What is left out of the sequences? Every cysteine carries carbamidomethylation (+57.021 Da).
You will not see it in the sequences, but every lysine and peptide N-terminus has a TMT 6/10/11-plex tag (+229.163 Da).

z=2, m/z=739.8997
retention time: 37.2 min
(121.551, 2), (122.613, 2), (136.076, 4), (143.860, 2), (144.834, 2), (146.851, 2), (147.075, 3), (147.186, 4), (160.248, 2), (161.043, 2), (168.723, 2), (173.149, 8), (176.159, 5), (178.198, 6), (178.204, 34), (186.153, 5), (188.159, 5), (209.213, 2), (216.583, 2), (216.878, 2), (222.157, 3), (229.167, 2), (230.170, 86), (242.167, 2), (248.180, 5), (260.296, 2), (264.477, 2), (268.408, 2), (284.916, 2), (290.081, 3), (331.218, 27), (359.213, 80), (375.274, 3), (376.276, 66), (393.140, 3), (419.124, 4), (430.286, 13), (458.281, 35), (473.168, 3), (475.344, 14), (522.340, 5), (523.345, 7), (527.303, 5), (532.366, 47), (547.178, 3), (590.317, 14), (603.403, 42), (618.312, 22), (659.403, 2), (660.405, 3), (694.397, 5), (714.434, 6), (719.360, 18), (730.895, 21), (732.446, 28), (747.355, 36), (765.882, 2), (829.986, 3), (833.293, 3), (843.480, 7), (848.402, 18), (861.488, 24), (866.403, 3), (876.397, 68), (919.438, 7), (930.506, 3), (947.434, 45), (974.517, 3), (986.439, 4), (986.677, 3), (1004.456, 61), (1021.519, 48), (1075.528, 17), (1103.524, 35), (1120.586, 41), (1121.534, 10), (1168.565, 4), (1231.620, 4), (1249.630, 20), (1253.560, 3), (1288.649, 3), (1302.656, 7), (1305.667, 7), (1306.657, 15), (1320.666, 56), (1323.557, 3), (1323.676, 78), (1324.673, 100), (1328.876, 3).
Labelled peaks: y1 +K (376.276) | y2 +V (475.344) | y3 +G (532.366) | y4 +A (603.403) | y5 +E (732.446) | y6 +E (861.488) | y7 +C (1021.519) | y8 +V (1120.586) | b1 +E (359.213) | b2 +V (458.281) | b3 +C (618.312) | b4 +E (747.355) | b5 +E (876.397) | b6 +A (947.434) | b7 +G (1004.456) | b8 +V (1103.524) | y5-H2O (714.434) | y6-H2O (843.480) | b7-H2O (986.439) | a1 (331.218) | a2 (430.286) | a3 (590.317) | a4 (719.360) | a5 (848.402) | a6 (919.438) | a8 (1075.528) | precursor-H2O++ (730.895) | int. CE (290.081) | int. CEE (419.124) | whole tag (230.170)
Match: EVCEEAGVK (confidence 99%)
Formula: C57[13C]8H109N13[15N]2O21S
Calculated mass: 1477.7852 Da
Precursor error: -0.3 ppm
Bond coverage: 8 of 8
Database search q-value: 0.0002

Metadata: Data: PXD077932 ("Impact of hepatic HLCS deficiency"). In terms of species, the sample is from Mus musculus. Proteins were digested with trypsin. MS/MS on Orbitrap Fusion Lumos, fragmentation by HCD.